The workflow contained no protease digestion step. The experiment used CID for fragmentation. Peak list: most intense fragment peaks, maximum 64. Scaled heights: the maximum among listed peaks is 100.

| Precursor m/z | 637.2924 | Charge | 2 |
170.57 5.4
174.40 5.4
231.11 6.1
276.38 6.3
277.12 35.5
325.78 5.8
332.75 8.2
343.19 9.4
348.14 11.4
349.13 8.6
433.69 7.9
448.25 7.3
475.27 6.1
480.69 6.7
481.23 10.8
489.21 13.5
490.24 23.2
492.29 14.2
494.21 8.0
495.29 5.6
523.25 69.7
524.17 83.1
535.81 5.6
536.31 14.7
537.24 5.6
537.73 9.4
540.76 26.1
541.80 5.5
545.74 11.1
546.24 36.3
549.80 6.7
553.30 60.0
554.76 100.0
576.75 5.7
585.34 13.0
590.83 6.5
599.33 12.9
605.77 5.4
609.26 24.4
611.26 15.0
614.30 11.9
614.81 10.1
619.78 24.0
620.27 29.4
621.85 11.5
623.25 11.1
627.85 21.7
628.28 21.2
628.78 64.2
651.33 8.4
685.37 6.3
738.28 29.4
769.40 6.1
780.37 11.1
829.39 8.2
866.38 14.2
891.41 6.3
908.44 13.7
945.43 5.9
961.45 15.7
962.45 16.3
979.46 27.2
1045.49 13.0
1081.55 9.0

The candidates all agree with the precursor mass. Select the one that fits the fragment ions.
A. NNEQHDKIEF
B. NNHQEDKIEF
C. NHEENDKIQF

Chosen: B (NNHQEDKIEF).

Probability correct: 0.99
Labelled peaks: 277.12 y2-H2O, 348.14 b3-H2O, 349.13 b3-NH3, 433.69 b7²⁺, 481.23 b8-H2O²⁺, 490.24 b8²⁺, 494.21 b4, 523.25 y8²⁺, 536.31 y4, 545.74 b9-H2O²⁺, 546.24 b9-NH3²⁺, 554.76 b9²⁺, 623.25 b5, 628.28 parent-H2O²⁺, 628.78 parent-NH3²⁺, 651.33 y5, 738.28 b6, 780.37 y6, 866.38 b7, 891.41 y7-NH3, 908.44 y7, 961.45 b8-H2O, 962.45 b8-H2O 13C, 979.46 b8, 1045.49 y8